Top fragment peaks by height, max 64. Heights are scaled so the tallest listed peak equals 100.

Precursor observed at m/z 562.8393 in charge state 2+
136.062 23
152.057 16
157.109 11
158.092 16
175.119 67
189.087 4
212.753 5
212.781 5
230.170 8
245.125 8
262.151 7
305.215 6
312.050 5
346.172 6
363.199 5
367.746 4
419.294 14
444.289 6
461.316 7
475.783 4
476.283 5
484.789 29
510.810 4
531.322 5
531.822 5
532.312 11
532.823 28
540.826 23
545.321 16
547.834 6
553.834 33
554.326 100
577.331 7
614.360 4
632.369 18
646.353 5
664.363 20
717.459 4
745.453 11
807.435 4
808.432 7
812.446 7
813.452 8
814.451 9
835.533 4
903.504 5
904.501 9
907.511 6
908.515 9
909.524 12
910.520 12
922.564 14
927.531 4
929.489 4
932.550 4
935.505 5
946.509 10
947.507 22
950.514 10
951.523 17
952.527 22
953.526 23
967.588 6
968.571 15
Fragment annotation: 175.12 -> y1, 262.15 -> y2, 363.20 -> y3, 476.28 -> y4, 577.33 -> y5, 664.36 -> y6, 461.32 -> b1, 475.78 -> b6 2+, 157.11 -> y1-H2O, 158.09 -> y1-NH3, 245.13 -> y2-NH3, 346.17 -> y3-NH3, 646.35 -> y6-H2O, 531.32 -> b2-NH3, 632.37 -> b3-NH3, 745.45 -> b4-NH3, 932.55 -> b6-H2O, 553.83 -> prec-H2O 2+, 554.33 -> prec-NH3 2+, 189.09 -> internal-ST, 305.22 -> whole tag
Suggested sequence: [TMTpro]-RSTITSR
Probability: 98%
Modifications: a TMTpro tag on the N-terminus
Molecular formula: C40[13C]7H86N14[15N]2O15
Theoretical neutral mass: 1123.6634 Da
Error: +0.6 ppm
Bonds covered: 6 of 6
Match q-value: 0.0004
Precursor neutral mass: 1123.664 Da

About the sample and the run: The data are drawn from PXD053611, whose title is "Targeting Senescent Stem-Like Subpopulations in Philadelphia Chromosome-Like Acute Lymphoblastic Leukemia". The biological material was derived from Mus musculus. Sample conditions: run type: fraction series; material: leukemia cells from xenograft; health: CRLF2-rearranged Ph-like B-cell acute lymphoblastic leukemia; treatment: ruxolitinib in vivo; extract: TiO2 phosphopeptide enrichment; mixed channels: ruxolitinib 0, 3, 7, 28, 56 days in two xenograft models; fraction: 13. The digesting enzyme was trypsin. Instrument: Q Exactive HF; fragmentation: HCD.